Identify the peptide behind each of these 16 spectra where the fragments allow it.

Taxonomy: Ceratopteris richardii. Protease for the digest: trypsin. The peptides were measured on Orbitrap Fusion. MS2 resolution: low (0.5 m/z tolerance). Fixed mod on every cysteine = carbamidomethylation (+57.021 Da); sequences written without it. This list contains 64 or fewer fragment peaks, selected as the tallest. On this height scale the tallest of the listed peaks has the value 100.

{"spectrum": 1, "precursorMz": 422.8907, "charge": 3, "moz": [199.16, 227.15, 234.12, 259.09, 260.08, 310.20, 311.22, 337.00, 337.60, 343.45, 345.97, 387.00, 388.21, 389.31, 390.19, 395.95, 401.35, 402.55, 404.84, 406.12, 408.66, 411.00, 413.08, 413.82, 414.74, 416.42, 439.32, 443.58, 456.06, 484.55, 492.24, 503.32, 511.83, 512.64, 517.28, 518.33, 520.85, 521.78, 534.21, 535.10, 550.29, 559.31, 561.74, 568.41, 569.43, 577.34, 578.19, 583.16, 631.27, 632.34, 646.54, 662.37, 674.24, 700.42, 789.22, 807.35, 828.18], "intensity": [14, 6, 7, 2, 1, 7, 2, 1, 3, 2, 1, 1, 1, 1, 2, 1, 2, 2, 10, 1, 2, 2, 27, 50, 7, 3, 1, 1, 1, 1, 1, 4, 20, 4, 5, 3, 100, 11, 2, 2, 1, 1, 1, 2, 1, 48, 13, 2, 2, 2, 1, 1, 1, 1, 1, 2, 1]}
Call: unknown

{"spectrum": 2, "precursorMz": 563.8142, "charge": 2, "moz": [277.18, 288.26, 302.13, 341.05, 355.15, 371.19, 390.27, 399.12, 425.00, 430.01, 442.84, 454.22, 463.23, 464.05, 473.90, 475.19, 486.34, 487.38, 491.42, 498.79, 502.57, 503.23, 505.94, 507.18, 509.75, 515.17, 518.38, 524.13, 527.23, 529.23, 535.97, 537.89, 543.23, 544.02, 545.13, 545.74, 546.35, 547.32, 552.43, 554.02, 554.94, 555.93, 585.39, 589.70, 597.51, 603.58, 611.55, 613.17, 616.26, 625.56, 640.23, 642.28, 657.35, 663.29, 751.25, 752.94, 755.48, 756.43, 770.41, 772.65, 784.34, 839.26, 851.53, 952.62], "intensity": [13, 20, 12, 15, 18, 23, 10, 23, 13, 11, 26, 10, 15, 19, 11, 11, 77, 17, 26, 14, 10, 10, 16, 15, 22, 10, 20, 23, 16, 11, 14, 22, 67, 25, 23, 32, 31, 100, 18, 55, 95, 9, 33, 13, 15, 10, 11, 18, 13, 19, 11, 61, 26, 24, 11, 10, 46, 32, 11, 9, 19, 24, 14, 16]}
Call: [Acetyl]-AAGEVGLQAIR
Confidence: 0.85
Theoretical neutral mass: 1125.6142 Da
Protein: Methylthioribose-1-phosphate isomerase (KP509_07G012500, A0A8T2U7I7)
Species: Ceratopteris richardii
Fragment matches: 288.26 is y2 | 371.19 is b4 | 527.23 is b6 | 554.94 is precursor-H2O++ | 640.23 is b7 | 657.35 is y6 | 751.25 is b8-NH3 | 756.43 is y7 | 839.26 is b9 | 952.62 is b10

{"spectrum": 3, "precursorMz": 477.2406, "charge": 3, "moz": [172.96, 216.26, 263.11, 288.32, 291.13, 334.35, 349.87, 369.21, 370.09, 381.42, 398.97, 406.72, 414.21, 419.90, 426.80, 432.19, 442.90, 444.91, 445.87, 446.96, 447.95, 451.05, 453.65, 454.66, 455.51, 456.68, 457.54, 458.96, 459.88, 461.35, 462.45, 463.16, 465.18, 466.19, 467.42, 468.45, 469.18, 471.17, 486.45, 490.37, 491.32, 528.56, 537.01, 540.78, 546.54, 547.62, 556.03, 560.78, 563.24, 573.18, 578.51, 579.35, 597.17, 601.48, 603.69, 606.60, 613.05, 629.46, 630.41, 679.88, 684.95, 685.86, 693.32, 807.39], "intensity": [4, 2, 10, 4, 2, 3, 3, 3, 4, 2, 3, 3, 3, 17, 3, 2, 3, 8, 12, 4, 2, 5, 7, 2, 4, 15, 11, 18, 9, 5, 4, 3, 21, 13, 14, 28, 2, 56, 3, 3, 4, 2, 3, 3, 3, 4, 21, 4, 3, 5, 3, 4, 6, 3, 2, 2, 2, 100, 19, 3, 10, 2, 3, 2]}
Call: ATFEEIAHNEIR
Confidence: 0.95
Theoretical neutral mass: 1428.6997 Da
Protein: Uncharacterized protein (KP509_37G060700, A0A8T2Q9V6)
Species: Ceratopteris richardii
Fragment matches: 172.96 is b2 | 288.32 is y2 | 419.90 is y10+++ | 471.17 is precursor-H2O+++ | 556.03 is y9++ | 629.46 is y10++

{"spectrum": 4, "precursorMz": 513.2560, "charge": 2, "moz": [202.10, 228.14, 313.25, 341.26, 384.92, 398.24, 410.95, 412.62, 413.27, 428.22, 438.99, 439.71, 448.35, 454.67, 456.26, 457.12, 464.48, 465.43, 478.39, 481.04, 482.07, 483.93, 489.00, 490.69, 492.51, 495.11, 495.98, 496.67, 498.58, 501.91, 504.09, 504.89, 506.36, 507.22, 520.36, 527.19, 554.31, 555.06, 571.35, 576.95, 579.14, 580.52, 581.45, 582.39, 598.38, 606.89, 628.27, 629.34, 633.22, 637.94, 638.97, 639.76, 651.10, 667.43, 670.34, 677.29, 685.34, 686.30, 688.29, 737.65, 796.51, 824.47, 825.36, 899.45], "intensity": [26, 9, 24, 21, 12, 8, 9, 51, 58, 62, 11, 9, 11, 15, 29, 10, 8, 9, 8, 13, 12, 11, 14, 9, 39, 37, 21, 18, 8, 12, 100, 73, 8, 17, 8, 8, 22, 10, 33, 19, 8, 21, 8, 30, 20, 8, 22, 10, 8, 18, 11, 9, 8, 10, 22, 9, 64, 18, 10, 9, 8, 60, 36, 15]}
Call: unassigned

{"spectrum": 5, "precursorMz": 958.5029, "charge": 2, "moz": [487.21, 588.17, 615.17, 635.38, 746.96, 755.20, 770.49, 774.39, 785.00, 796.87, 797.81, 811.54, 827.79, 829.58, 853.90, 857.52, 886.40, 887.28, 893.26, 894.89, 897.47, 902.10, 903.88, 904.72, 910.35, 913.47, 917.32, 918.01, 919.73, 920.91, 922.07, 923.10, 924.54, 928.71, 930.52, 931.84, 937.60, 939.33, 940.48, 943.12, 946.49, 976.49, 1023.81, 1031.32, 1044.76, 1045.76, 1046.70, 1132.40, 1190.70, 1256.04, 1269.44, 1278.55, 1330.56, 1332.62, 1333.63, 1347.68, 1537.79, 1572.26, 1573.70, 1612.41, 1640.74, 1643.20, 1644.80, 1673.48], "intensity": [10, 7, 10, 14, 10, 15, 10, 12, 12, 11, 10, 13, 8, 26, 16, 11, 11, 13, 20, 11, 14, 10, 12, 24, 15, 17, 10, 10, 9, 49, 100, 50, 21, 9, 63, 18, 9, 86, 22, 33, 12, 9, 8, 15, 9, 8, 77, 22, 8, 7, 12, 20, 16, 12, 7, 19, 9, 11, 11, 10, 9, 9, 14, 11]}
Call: GADVIISTNTSSGEPLVQK
Confidence: 0.55
Fragment matches: 487.21 is y4 | 770.49 is y7 | 857.52 is y8 | 920.91 is y18-H2O++ | 1330.56 is y13-NH3 | 1332.62 is b14 | 1333.63 is b14 M+1 | 1347.68 is y13 | 1573.70 is y15

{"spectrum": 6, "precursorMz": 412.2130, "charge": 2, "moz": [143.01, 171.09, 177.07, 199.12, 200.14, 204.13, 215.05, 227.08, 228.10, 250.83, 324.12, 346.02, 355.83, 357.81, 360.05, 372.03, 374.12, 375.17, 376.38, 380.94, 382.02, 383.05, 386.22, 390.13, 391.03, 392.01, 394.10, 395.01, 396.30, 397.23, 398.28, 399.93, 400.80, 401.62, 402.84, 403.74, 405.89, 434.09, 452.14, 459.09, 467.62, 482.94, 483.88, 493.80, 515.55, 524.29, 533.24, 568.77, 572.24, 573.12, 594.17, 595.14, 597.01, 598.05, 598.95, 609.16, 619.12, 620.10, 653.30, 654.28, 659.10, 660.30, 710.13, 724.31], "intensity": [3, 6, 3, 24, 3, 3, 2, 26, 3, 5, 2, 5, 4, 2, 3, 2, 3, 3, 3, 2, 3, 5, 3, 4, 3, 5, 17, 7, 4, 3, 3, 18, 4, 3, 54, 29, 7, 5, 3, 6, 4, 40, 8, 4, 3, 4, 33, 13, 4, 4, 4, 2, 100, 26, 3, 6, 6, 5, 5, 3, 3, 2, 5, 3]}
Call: LLYDDGK
Confidence: 0.30
Fragment matches: 199.12 is a2 | 227.08 is b2 | 372.03 is b3-H2O | 390.13 is b3 | 402.84 is precursor-H2O++ | 434.09 is y4 | 597.01 is y5 | 598.05 is y5 M+1 | 659.10 is b6-H2O | 710.13 is y6

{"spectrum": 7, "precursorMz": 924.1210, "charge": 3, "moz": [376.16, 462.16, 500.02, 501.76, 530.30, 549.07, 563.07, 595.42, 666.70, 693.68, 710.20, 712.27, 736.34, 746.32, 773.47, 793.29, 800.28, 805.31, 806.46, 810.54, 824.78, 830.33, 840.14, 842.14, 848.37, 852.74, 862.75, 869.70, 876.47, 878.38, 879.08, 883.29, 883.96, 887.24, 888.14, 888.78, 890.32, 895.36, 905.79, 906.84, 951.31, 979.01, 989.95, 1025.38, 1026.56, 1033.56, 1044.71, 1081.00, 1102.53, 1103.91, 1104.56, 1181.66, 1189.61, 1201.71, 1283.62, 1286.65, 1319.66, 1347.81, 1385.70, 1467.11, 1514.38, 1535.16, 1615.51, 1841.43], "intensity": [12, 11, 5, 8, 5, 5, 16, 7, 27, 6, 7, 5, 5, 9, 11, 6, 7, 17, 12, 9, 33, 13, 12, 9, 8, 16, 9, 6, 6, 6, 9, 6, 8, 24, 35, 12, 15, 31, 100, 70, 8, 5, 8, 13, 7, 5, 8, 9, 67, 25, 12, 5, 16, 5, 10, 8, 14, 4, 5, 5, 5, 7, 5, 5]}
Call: none found

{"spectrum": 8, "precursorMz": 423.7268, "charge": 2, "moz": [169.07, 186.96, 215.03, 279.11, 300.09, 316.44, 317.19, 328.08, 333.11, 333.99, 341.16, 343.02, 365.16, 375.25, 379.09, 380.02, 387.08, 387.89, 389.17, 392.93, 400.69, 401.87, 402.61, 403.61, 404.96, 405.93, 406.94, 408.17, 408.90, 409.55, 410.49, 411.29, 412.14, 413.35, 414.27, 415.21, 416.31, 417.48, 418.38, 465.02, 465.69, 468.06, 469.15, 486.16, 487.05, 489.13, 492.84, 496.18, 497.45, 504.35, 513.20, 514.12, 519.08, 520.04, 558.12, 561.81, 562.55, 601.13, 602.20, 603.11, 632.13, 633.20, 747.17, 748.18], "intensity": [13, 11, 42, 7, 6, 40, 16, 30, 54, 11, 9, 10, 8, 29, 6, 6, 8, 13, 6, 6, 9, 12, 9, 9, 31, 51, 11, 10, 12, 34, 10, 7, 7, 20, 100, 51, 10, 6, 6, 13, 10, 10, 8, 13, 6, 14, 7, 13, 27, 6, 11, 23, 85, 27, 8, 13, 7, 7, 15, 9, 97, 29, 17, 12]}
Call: VDLWSAR
Confidence: 0.65
Fragment matches: 186.96 is a2 | 215.03 is b2 | 300.09 is a3 | 316.44 is y5++ | 328.08 is b3 | 333.11 is y3 | 414.27 is precursor-H2O++ | 496.18 is b4-H2O | 514.12 is b4 | 519.08 is y4 | 520.04 is y4 M+1 | 601.13 is b5 | 632.13 is y5 | 633.20 is y5 M+1 | 747.17 is y6

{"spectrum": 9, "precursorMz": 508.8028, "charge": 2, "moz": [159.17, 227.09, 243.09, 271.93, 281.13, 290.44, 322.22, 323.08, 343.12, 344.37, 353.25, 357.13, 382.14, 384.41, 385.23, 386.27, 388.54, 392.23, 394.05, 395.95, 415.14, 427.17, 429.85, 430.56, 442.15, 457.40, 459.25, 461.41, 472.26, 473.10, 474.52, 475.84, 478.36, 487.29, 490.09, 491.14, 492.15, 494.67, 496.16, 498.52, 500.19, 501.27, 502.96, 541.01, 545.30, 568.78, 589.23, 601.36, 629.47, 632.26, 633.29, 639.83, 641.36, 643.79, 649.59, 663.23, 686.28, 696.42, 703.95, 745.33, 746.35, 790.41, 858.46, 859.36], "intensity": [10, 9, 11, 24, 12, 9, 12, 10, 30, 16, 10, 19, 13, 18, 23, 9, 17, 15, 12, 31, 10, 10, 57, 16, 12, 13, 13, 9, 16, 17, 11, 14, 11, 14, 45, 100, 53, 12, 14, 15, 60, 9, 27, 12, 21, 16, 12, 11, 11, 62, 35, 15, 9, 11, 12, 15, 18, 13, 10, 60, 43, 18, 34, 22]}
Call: SALLSDIVAK
Confidence: 0.65
Fragment matches: 159.17 is b2 | 271.93 is b3 | 357.13 is a4 | 385.23 is b4 | 429.85 is y8++ | 472.26 is b5 | 500.19 is precursor-H2O++ | 545.30 is y5 | 632.26 is y6 | 745.33 is y7 | 858.46 is y8 | 859.36 is y8 M+1

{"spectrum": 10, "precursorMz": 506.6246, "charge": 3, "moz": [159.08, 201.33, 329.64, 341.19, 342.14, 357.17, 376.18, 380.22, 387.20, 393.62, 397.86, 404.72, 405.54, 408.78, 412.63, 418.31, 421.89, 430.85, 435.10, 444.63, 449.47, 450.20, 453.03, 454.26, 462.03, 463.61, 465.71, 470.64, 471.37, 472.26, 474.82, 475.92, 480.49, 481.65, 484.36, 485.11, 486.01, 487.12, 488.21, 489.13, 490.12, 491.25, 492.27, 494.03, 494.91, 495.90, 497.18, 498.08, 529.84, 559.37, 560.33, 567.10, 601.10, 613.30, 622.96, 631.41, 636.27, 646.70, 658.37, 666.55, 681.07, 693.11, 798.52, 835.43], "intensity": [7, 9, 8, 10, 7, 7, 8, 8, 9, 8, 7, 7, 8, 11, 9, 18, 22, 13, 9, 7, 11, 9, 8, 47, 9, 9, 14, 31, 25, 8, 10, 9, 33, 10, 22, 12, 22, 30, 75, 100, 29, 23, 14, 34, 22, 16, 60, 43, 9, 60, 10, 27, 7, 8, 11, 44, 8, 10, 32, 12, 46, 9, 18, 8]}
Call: unknown

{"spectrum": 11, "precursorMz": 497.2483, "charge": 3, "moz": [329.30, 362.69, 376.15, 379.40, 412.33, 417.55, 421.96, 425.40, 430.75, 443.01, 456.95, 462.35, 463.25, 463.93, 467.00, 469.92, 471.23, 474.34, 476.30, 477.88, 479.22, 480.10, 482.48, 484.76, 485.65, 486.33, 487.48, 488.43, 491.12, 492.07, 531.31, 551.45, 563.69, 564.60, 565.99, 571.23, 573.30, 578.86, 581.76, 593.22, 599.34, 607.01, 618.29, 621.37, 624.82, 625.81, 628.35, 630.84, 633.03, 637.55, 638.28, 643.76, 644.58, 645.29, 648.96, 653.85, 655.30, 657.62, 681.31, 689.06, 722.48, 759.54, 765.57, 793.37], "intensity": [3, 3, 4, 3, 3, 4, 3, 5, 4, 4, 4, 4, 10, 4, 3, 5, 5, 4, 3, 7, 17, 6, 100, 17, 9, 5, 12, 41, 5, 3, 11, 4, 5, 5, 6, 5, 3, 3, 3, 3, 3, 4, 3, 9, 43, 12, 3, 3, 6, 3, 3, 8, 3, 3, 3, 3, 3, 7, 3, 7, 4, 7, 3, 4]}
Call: none found

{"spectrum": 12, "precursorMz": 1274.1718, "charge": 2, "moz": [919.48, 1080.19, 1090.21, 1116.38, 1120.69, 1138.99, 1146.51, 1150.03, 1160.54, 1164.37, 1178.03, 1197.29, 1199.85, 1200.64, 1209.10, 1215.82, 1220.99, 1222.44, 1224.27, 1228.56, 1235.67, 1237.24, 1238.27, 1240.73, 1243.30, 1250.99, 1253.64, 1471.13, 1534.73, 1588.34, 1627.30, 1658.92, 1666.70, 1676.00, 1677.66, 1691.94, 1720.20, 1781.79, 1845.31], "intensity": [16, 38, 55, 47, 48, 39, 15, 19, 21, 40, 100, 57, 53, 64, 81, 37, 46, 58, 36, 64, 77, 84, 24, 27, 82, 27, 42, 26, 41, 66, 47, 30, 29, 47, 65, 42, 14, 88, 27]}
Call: none found

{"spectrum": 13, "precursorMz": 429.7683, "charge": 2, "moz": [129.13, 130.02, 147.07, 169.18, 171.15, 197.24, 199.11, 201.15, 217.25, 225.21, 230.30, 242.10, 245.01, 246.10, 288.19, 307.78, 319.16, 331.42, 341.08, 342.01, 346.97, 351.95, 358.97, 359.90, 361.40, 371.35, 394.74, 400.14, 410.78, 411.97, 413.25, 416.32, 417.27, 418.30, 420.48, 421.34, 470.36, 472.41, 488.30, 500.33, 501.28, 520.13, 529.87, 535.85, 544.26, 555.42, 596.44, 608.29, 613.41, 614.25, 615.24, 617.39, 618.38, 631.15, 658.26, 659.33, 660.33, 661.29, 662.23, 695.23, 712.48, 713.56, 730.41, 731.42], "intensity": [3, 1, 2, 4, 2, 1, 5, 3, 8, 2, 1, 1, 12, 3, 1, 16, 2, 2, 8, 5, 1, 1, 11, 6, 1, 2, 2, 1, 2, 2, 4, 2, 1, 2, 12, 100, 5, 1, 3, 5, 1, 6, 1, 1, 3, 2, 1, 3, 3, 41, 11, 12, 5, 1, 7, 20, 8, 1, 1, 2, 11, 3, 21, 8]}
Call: KIEELVK
Confidence: 0.85
Theoretical neutral mass: 857.5222 Da
Fragment matches: 129.13 is y1-H2O | 245.01 is y4++ | 371.35 is b3 | 470.36 is y4-H2O | 488.30 is y4 | 500.33 is b4 | 501.28 is b4 M+1 | 613.41 is b5 | 617.39 is y5 | 618.38 is y5 M+1 | 712.48 is b6 | 713.56 is b6 M+1 | 730.41 is y6 | 731.42 is y6 M+1

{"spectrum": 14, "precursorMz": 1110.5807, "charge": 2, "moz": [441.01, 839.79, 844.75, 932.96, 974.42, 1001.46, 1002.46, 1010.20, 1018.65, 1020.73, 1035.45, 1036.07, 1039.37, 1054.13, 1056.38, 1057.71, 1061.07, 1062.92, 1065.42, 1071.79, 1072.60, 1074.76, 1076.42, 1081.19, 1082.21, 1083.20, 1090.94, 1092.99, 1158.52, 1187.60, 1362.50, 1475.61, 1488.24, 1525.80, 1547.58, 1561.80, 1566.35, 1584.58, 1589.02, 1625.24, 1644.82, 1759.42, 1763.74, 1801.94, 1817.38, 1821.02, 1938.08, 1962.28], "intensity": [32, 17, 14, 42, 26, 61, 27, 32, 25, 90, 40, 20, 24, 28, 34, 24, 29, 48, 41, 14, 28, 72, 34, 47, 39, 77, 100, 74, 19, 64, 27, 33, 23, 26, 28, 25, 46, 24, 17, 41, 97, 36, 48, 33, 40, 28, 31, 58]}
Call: no reliable match

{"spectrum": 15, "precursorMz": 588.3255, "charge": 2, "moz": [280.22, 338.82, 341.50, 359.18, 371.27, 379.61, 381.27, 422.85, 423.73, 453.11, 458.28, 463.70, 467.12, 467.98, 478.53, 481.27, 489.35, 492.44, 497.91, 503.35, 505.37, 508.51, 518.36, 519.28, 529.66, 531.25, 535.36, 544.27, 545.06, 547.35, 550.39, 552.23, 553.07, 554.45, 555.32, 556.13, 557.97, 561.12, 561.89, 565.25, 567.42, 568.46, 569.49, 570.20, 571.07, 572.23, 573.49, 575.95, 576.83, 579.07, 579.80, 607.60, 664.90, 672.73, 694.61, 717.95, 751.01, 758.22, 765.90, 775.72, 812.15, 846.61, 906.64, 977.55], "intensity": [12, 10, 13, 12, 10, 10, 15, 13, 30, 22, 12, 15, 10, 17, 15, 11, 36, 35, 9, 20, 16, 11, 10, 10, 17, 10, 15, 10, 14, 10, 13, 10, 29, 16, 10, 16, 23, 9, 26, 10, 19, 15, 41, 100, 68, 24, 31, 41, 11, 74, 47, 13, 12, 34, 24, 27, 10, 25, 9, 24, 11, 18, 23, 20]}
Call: VVATSNGMLGVK
Confidence: 0.45
Fragment matches: 371.27 is b4 | 458.28 is b5 | 489.35 is y10++ | 547.35 is y5 | 579.07 is precursor-H2O++ | 906.64 is y9 | 977.55 is y10

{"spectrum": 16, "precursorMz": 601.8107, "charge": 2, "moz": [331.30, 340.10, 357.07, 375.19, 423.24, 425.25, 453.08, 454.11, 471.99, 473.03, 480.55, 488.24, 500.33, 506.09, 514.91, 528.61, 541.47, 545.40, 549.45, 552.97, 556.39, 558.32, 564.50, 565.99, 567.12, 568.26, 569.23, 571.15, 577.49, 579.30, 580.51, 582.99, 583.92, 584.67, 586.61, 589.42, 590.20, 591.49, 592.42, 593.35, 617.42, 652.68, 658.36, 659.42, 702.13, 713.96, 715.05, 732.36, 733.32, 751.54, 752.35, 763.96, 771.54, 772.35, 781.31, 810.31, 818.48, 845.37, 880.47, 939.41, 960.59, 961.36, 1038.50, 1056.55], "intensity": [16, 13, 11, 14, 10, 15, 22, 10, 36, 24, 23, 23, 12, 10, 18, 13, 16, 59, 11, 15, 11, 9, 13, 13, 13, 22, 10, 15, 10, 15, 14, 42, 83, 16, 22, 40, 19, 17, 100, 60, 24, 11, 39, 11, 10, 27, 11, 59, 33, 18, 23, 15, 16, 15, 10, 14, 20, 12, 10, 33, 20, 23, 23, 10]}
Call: EIDLDELEVK
Confidence: 0.98
Theoretical neutral mass: 1201.6078 Da
Protein: V-type proton ATPase subunit a (KP509_21G018800, A0A8T2S840)
Species: Ceratopteris richardii
Fragment matches: 340.10 is b3-H2O | 375.19 is y3 | 488.24 is y4 | 568.26 is b5-H2O | 569.23 is b5-H2O M+1 | 592.42 is precursor-H2O++ | 617.42 is y5 | 732.36 is y6 | 733.32 is y6 M+1 | 845.37 is y7 | 939.41 is b8-H2O | 960.59 is y8 | 1038.50 is b9-H2O | 1056.55 is b9